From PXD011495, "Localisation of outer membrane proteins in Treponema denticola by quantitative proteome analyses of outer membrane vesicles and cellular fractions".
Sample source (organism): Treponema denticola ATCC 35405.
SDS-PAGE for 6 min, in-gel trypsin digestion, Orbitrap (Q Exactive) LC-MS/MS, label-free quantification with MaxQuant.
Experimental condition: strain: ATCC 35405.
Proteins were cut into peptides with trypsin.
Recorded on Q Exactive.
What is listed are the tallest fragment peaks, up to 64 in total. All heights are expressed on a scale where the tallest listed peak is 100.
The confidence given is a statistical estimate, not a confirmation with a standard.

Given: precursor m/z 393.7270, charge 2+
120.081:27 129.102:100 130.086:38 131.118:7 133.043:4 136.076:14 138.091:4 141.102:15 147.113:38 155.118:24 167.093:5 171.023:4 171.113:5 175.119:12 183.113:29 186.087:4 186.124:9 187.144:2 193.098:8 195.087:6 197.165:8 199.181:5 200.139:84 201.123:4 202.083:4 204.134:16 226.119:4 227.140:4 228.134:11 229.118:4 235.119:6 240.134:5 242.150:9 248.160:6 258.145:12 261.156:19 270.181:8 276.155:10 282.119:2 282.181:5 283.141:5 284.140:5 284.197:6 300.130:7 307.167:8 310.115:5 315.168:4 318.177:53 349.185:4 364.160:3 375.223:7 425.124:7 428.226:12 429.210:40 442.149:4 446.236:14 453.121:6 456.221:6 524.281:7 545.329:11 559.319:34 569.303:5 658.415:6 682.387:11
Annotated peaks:
y1 +K	147.113
y2 +G	204.134
y3 +G	261.156
y4 +G	318.177
y5 +Q	446.236
y6 +L	559.319
b2 +NL	228.134
y1-H2O	129.102
y1-NH3	130.086
y2-H2O	186.124
y5-NH3	429.210
a2	200.139
internal-QG	186.087
internal-LQ	242.150
internal-QGGG	300.130
Proposed peptide: NLLQGGGK
Confidence: confident
Calculated monoisotopic mass: 785.4396 Da; Precursor error: -0.1 ppm; Intensity explained: 56%; Cleavages seen: 6 of 7; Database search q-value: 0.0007; Neutral mass: 785.439 Da